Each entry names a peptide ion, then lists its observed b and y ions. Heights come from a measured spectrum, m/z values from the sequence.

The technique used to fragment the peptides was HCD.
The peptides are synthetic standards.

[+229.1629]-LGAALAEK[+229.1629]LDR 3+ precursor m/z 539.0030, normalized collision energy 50
175.12 100 y1
290.15 7 y2
343.25 18 b1
380.75 4 y4^2
400.28 25 b2
403.23 6 y3
471.31 46 b3
480.79 1 y6^2
542.35 43 b4
606.89 1 b8^2
636.88 3 y10^2
655.43 13 b5
726.47 6 b6
760.49 2 y4
855.51 4 b7
889.53 1 y5
960.57 2 y6
1073.65 1 y7
1144.69 1 y8
1272.75 1 y10

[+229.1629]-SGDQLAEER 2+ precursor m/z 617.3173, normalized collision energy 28
175.12 1 y1
304.16 2 y2
317.20 1 b1
374.22 1 b2
433.20 1 y3
489.25 1 b3
504.24 1 y4
617.31 100 b4
730.39 1 b5
745.38 1 y6
801.43 1 b6
860.41 1 y7
917.43 1 y8
930.47 1 b7
1059.52 1 b8

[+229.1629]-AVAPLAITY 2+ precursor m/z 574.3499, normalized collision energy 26
182.08 9 y1
283.13 36 y2
400.28 2 b2
471.31 12 b3
681.45 25 b5
752.49 100 b6
865.57 49 b7

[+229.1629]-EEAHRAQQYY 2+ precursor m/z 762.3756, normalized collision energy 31
359.21 35 b1
426.73 25 b5^2
462.25 14 b6^2
488.26 45 b2
526.28 49 b7^2
559.29 25 b3
590.31 100 b8^2
671.84 100 b9^2
696.35 27 b4
828.40 18 y6
923.49 21 b6
965.46 38 y7
1036.50 58 y8
1051.55 17 b7
1165.54 71 y9

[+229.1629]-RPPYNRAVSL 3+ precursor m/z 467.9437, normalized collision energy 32
132.10 58 y1
193.64 19 b1^2
219.13 100 y2
372.22 12 b4^2
386.27 7 b1
429.25 12 b5^2
460.25 5 y8^2
507.30 5 b6^2
508.78 26 y9^2
542.81 4 b7^2
545.34 5 y5
592.35 4 b8^2
659.38 16 y6
822.45 7 y7
919.50 5 y8
1016.55 11 y9

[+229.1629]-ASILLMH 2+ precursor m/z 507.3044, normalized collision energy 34
156.08 100 y1
287.12 23 y2
301.21 3 b1
388.24 5 b2
400.20 2 y3
501.32 17 b3
614.41 35 b4
727.49 33 b5
858.53 9 b6

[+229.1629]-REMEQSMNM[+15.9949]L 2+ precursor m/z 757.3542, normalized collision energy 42
132.10 9 y1
279.14 17 y2
386.27 20 b1
452.23 45 b5^2
495.75 87 b6^2
515.31 10 b2
561.27 39 b7^2
618.29 100 b8^2
646.35 7 b3
775.40 40 b4
903.46 18 b5
990.49 30 b6
1121.53 14 b7
1235.57 24 b8

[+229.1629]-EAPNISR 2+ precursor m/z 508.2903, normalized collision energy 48
175.12 60 y1
262.15 12 y2
293.67 1 y5^2
359.21 64 b1
375.24 6 y3
430.25 100 b2
489.28 3 y4
527.30 10 b3
586.33 17 y5
641.35 59 b4
657.37 27 y6

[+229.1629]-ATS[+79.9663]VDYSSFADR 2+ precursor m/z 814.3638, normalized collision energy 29
175.12 100 y1
290.15 5 y2
301.21 37 b1
361.18 7 y3
402.26 19 b2
508.25 4 y4
595.28 7 y5
682.32 11 y6
783.35 22 b5
845.38 79 y7
946.41 4 b6
960.41 17 y8
1059.47 18 y9
1453.61 3 b11

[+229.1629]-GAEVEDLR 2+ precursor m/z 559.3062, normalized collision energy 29
175.12 5 y1
287.19 1 b1
288.20 100 y2
403.23 3 y3
487.27 4 b3
586.34 3 b4
631.34 2 y5
715.38 4 b5
830.41 83 b6
831.42 14 y7
943.49 2 b7

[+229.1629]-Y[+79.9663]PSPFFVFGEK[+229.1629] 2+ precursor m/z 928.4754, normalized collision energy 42
376.28 47 y1
473.20 100 b1
505.32 12 y2
562.34 40 y3
570.25 9 b2
657.28 12 b3
709.41 46 y4
808.48 16 y5
901.41 10 b5
955.55 10 y6
1048.47 6 b6
1102.61 3 y7
1147.54 3 b7
1199.67 9 y8
1286.70 2 y9
1294.61 1 b8
1383.75 7 y10

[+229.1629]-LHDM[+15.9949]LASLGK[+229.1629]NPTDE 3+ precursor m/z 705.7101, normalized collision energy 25
148.06 2 y1
240.66 1 b2^2
263.09 7 y2
298.17 8 b3^2
364.14 4 y3
371.69 49 b4^2
428.23 81 b5^2
461.19 73 y4
463.75 100 b6^2
480.31 6 b2
495.26 7 y7^2
507.27 55 b7^2
551.80 15 y8^2
563.81 9 b8^2
575.23 26 y5
592.32 13 b9^2
595.32 25 y9^2
630.84 6 y10^2
687.38 1 y11^2
742.38 6 b4
770.95 46 b10^2
827.97 64 b11^2
855.46 5 b5
926.50 11 b6
932.49 8 y6
989.51 48 y7
1013.53 6 b7
1102.59 12 y8
1126.61 1 b8
1189.63 21 y9
1260.66 5 y10